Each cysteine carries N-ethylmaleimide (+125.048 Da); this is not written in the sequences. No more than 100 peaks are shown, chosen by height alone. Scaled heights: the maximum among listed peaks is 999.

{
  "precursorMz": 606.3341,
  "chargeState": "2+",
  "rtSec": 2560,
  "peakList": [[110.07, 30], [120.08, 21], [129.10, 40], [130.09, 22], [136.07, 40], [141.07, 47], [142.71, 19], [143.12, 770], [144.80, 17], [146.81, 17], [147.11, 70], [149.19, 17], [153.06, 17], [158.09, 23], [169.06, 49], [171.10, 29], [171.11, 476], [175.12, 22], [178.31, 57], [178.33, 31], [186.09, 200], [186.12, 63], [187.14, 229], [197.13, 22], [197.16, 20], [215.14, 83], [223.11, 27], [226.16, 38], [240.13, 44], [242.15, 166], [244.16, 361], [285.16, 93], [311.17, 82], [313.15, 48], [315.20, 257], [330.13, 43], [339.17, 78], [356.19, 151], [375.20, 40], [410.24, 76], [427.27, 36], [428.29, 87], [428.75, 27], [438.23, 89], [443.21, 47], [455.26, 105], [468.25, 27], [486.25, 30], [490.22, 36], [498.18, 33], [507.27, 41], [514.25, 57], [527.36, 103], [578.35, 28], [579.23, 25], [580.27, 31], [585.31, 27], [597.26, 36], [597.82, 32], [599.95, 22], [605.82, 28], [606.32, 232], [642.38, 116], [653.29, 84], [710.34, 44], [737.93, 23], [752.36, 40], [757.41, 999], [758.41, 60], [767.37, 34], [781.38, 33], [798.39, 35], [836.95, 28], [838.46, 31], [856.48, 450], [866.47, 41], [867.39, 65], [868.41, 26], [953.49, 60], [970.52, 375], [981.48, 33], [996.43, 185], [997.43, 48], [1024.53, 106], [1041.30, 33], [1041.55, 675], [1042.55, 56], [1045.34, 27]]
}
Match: AVANVN(deam)DVIAPK (firm, 99%)
PTMs: deamidation on N6
Error: -1.7 ppm
Bonds covered: 10 of 11
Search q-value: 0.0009
Neutral mass: 1210.654 Da
Stretches of unproven order: A1-V2
What each peak is:
y7	757.41
a2	143.12
y10	1041.55
b2	171.11
y8	856.48
y9	970.52
y2	244.16
y3	315.20
int. AN	186.09
b3	242.15
b4	356.19
y6	642.38
y10-NH3	1024.53
b5	455.26
y5	527.36
int. VAN	285.16
b5-NH3	438.23
y4	428.29
b4-NH3	339.17
y1	147.11
y9-NH3	953.49
y7 M+1	758.41
y10 M+1	1042.55
int. N(deam)DVI	443.21
int. VN(deam)D	330.13
y1-H2O	129.10
y2-H2O	226.16
a5	427.27
parent-NH3^2	597.82
y8-H2O	838.46
y8^2	428.75
int. AN-CO	158.09
y1-NH3	130.09

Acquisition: The study's record names Yarrowia lipolytica and Rhodotorula toruloides. Peptides were produced with trypsin as the protease. Fragmentation used: HCD.